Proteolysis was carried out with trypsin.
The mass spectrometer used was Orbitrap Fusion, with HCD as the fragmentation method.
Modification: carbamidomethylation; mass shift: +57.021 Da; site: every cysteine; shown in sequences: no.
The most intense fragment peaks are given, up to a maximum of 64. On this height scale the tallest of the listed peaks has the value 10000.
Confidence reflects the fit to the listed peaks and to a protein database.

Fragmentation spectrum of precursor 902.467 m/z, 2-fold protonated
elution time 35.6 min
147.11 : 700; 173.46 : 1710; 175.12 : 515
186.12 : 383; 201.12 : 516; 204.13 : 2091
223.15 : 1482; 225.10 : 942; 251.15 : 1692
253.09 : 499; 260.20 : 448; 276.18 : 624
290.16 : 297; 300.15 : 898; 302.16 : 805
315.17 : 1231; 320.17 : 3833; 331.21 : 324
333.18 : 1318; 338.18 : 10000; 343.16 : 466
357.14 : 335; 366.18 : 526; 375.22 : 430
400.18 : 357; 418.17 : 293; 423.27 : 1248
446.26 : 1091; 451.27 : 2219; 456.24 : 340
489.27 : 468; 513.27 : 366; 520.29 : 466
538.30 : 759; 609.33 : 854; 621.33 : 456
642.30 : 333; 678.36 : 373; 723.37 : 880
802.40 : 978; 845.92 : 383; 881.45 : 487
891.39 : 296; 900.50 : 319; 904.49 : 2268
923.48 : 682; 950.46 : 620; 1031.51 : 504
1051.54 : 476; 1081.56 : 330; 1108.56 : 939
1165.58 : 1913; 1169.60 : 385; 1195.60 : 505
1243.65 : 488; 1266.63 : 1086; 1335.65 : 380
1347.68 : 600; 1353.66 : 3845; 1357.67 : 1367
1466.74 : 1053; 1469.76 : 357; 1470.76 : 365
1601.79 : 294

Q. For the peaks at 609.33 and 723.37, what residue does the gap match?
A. The difference is 114.04, which corresponds to asparagine (N), residue mass 114.04.

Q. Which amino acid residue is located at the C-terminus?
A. Lysine [K].

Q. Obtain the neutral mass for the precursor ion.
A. 1802.919 Da, found by subtracting 1.00728 from the m/z and multiplying the difference by 2.

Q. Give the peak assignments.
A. 147.11 = y1 | 186.12 = y2-H2O | 201.12 = b2 | 204.13 = y2 | 223.15 = int. HI-CO | 225.10 = int. SH | 251.15 = int. HI | 300.15 = int. LEG | 315.17 = y3-H2O | 320.17 = b3-H2O | 333.18 = y3 | 338.18 = b3 | 423.27 = a4 | 446.26 = y4 | 451.27 = b4 | 520.29 = b5-H2O | 538.30 = b5 | 609.33 = y5 | 621.33 = b6-H2O | 678.36 = b7-H2O | 723.37 = y6 | 802.40 = y16++ | 845.92 = y17++ | 881.45 = b10 | 923.48 = y8 | 950.46 = b11-H2O | 1051.54 = y10 | 1081.56 = b12 | 1108.56 = y11 | 1165.58 = y12 | 1195.60 = b13 | 1266.63 = y13 | 1335.65 = y14-H2O | 1353.66 = y14 | 1466.74 = y15

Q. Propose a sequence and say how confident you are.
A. ISHISTGGGASLNYLEGK
Reliability: confident

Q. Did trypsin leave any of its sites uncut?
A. None present.